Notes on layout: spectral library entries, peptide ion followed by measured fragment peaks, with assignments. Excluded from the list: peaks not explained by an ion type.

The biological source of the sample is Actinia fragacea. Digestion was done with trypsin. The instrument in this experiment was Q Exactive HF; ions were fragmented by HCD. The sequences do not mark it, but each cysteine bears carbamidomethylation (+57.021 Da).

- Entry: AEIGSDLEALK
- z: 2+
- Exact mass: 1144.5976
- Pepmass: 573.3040
|mass/charge|Rel. Int.|assignment|
|---|---|---|
|102.055|178|immonium E|
|129.102|589|y1-H2O|
|130.086|109|y1-NH3|
|147.112|184|y1|
|173.091|727|a2|
|201.086|919|b2|
|260.196|159|y2|
|314.170|85|b3|
|331.232|191|y3|
|671.357|87|y6-NH3|
|688.382|88|y6|
|775.416|139|y7|
|832.437|1000|y8|
|945.524|371|y9|
//
P(correct): 0.99

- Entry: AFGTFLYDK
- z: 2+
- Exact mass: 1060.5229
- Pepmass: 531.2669
|mass/charge|Rel. Int.|assignment|
|---|---|---|
|120.080|1000|immonium F|
|129.102|133|y1-H2O|
|130.086|113|y1-NH3|
|136.075|142|immonium Y|
|147.112|146|y1|
|177.101|33|int. FG-CO|
|191.117|734|a2|
|205.096|24|int. FG|
|219.112|137|b2|
|221.127|18|int. TF-CO|
|233.164|34|int. FL-CO|
|249.123|26|int. TF|
|261.158|20|int. FL|
|262.139|117|y2|
|276.133|39|b3|
|288.132|132|int. FGT-H2O|
|306.143|122|int. FGT|
|362.205|27|int. TFL|
|413.208|36|y7-H2O 2+|
|419.226|65|int. GTFL|
|422.213|49|y7 2+|
|425.201|197|y3|
|538.285|108|y4|
|539.248|18|int. FLYD|
|685.351|96|y5|
|786.399|71|y6|
|825.410|93|y7-H2O|
|843.420|404|y7|
|990.487|38|y8|
//
P(correct): 0.99

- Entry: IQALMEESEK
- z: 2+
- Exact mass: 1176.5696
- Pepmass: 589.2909
|mass/charge|Rel. Int.|assignment|
|---|---|---|
|102.055|205|immonium E|
|129.102|325|y1-H2O|
|147.113|134|y1|
|214.154|108|a2|
|225.123|349|b2-NH3|
|242.149|552|b2|
|258.145|103|y2-H2O|
|313.186|281|b3|
|316.167|137|int. ALM|
|363.186|316|y3|
|390.130|129|int. MEE|
|492.227|192|y4|
|523.743|319|y9-H2O 2+|
|621.269|335|y5|
|752.310|451|y6|
|865.389|362|y7|
|936.431|1000|y8|
|1047.458|206|y9-NH3|
|1064.486|149|y9|
//
P(correct): 0.99